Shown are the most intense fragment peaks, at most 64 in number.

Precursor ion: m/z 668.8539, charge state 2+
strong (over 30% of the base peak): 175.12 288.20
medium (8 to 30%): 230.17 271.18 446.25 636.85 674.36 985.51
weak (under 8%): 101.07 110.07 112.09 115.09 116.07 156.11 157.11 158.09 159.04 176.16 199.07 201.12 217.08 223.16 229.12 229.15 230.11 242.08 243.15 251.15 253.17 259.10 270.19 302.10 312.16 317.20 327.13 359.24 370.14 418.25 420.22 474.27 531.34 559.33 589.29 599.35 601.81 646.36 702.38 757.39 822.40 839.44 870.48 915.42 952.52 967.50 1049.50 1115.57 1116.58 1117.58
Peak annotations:
ion	m/z
y_1	175.12
y_2	288.20
b_1	317.20
b_2	446.25
b_3	559.33
b_4	674.36
b_7	1049.50
y_1-H2O	157.11
y_1-NH3	158.09
y_2-H2O	270.19
y_2-NH3	271.18
y_5-CH4SO	599.35
b_5-CH4SO	757.39
b_6-CH4SO	870.48
b_7-CH4SO	985.51
a_2	418.25
a_3	531.34
a_4	646.36
precursor-CH4SO++	636.85
int LD-CO	201.12
int LD	229.12
immonium R-NH3	112.09
intact tag	230.17
Interpretation: (tmt)-SELDM(ox)LDIR
Confidence: almost certain, 99%
Theoretical neutral mass: 1335.6907 Da
Explained intensity: 73%
Bonds covered: 6 of 8

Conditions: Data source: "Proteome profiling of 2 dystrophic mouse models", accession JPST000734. Derived from Mus musculus. Experimental condition: strain: C57BL/6 background; material: tibialis anterior muscle; health: mixed: healthy and Duchenne muscular dystrophy models; time: 80 weeks of age; multiplexed genotypes: wild type, mdx, mdx52 (3 mice each); fraction: IEF fraction 01. Digestion enzyme: trypsin. The instrument in this experiment was Q Exactive; ions were fragmented by HCD.